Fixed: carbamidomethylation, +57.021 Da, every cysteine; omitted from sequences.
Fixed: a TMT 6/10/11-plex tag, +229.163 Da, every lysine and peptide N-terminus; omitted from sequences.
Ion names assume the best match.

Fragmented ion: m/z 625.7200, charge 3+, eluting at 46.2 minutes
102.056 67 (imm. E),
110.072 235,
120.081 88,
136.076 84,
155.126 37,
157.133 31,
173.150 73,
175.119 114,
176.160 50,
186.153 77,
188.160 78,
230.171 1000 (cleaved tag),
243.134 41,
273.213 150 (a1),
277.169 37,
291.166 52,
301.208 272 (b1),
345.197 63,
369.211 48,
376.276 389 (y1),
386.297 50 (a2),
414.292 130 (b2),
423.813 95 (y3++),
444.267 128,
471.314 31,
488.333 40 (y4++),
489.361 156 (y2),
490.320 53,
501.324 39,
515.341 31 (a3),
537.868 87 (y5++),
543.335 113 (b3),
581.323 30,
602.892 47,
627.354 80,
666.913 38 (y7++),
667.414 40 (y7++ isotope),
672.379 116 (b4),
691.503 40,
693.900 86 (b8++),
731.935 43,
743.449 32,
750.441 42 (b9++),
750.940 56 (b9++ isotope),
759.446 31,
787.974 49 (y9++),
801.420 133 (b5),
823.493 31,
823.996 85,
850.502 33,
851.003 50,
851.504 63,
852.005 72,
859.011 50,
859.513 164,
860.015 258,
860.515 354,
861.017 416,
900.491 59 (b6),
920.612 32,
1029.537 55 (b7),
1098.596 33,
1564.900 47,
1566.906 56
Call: ALEEEVEKLK
Certainty: 99%
Chemical formula: C76[13C]12H150N15[15N]3O25
Bonds covered: 9 of 9
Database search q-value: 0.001
Taxon: Mus musculus

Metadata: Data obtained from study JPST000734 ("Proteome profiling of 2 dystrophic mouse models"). Organism: Mus musculus. The sample: strain: C57BL/6 background; material: tibialis anterior muscle; health: mixed: healthy and Duchenne muscular dystrophy models; time: 16 weeks of age; multiplexed genotypes: wild type, mdx, mdx52 (3 mice each); fraction: IEF fraction 54. Cleaved with trypsin. Acquisition: HCD on Q Exactive.